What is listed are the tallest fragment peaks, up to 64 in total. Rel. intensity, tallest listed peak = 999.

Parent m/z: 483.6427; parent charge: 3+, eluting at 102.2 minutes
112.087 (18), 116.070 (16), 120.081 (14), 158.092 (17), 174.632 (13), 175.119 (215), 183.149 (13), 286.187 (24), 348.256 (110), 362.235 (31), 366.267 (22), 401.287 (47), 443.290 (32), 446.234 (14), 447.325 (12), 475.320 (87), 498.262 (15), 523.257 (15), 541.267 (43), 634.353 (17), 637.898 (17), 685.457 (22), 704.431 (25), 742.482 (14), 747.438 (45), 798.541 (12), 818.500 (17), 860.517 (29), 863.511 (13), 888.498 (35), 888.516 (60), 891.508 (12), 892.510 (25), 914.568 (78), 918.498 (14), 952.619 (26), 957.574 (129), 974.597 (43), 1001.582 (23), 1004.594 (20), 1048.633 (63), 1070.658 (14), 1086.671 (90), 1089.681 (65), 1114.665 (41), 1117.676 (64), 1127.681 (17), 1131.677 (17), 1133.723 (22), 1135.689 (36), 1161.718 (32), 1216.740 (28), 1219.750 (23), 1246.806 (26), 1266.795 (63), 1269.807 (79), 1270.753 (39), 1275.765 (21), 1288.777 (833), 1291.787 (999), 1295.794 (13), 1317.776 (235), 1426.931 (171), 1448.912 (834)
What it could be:
1. [+304.2071]-GLPILVELLR plus a sodium ion in place of a proton (+21.982 Da), site not determined, 90%
Annotation:
112.087 18 immonium R-NH3
116.070 16 none
120.081 14 none
158.092 17 y1-NH3
174.632 13 none
175.119 215 y1
183.149 13 none
286.187 24 none
348.256 110 none
362.235 31 b1
366.267 22 none
401.287 47 y3
443.290 32 none
446.234 14 none
447.325 12 a2
475.320 87 b2
498.262 15 none
523.257 15 none
541.267 43 none
634.353 17 y5-NH3
637.898 17 none
685.457 22 b4
704.431 25 none
742.482 14 none
747.438 45 y6-NH3
798.541 12 b5
818.500 17 none
860.517 29 y7-NH3
863.511 13 none
888.498 35 none
888.516 60 none
891.508 12 none
892.510 25 none
914.568 78 none
918.498 14 none
952.619 26 none
957.574 129 y8-NH3
974.597 43 y8
1001.582 23 none
1004.594 20 none
1048.633 63 b7
1070.658 14 y9-NH3
1086.671 90 none
1089.681 65 none
1114.665 41 none
1117.676 64 none
1127.681 17 none
1131.677 17 none
1133.723 22 a8
1135.689 36 none
1161.718 32 b8
1216.740 28 none
1219.750 23 none
1246.806 26 none
1266.795 63 none
1269.807 79 none
1270.753 39 none
1275.765 21 none
1288.777 833 none
1291.787 999 none
1295.794 13 none
1317.776 235 none
1426.931 171 none
1448.912 834 precursor

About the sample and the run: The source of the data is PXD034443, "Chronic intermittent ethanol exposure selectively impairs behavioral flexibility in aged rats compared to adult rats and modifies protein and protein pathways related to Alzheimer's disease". The sample comes from Rattus norvegicus. The protease used was trypsin. The data come from Q Exactive HF.